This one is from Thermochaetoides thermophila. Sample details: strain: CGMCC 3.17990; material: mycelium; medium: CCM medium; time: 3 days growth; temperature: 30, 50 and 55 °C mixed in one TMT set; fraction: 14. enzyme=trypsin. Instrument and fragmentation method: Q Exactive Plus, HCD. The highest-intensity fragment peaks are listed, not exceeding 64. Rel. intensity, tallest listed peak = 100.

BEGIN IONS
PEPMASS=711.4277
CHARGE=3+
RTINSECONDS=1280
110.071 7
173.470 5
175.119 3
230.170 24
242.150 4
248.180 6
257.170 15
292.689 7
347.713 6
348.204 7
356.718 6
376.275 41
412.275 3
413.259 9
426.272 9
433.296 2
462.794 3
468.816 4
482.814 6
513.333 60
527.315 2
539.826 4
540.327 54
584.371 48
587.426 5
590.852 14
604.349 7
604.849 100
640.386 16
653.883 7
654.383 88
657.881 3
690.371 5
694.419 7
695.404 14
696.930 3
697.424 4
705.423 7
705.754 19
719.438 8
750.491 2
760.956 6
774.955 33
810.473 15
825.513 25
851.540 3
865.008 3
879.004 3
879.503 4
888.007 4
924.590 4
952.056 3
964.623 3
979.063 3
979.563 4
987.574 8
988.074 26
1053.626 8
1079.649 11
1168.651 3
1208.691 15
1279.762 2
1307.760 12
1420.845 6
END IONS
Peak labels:
  376.275 y1+ +K(tmt)
  513.333 y2+ +H
  257.170 y2++
  584.371 y3+ +A
  292.689 y3++
  356.718 y4++ +Q
  825.513 y5+ +I
  413.259 y5++
  924.590 y6+ +V
  462.794 y6++
  1053.626 y7+ +E
  527.315 y7++
  1168.651 y8+ +D
  587.426 b1+ +(tmt)-K(tmt)
  750.491 b2+ +Y
  851.540 b3+ +T
  426.272 b3++
  964.623 b4+ +I
  482.814 b4++
  1079.649 b5+ +D
  540.327 b5++
  1208.691 b6+ +E
  604.849 b6++
  1307.760 b7+ +V
  654.383 b7++
  1420.845 b8+ +I
  774.955 b9++ +Q
  810.473 b10++ +A
  879.004 b11++ +H
  694.419 y4-H2O+
  695.404 y4-NH3+
  348.204 y4-NH3++
  1279.762 a7+
  705.423 prec-H2O+++
  705.754 prec-NH3+++
  242.150 int. IQ
  110.071 immonium H
  230.170 intact tag
  879.503 b11++ 13C
Proposed sequence: (tmt)-K(tmt)YTIDEVIQAHK(tmt)
Assignment confidence: secure
Other contenders: none
Elemental formula: C89[13C]12H165N20[15N]3O26 | Error: +0.1 ppm | Cleavages seen: 11 of 11 | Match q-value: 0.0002 | Observed mass: 2131.261 Da